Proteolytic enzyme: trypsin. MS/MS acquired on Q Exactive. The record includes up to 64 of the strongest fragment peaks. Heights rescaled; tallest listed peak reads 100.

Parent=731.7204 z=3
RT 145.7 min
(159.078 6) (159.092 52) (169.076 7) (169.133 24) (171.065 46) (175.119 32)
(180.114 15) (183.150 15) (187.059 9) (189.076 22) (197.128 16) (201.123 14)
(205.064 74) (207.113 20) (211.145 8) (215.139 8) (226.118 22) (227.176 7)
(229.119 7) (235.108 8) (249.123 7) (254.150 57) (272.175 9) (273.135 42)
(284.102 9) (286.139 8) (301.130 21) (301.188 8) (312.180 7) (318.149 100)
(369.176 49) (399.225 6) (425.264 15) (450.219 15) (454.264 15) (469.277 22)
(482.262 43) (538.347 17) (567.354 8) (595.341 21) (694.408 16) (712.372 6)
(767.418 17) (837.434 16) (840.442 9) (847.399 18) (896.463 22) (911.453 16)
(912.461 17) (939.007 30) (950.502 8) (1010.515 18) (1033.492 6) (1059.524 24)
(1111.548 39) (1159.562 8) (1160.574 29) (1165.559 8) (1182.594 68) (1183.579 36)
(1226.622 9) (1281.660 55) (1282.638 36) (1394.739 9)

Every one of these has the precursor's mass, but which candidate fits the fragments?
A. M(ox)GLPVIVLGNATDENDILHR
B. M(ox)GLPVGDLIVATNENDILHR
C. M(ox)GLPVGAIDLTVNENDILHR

It's B: M(ox)GLPVGDLIVATNENDILHR. b and y ions matched to peaks: 10 for A, 14 for B and 10 for C.

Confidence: 99%
Assignments: y1 = 175.119, b2 = 205.064, b3-64 = 254.150, int GDL = 286.139, y2 = 312.180, b3 = 318.149, int PVGD = 369.176, int GDLI = 399.225, y3 = 425.264, int PVGDL = 482.262, y4 = 538.347, y6 = 767.418, y15(2+) = 840.442, y7 = 896.463, y8 = 1010.515, y9 = 1111.548, y10-17 = 1165.559, y10 = 1182.594, y11 = 1281.660, y12 = 1394.739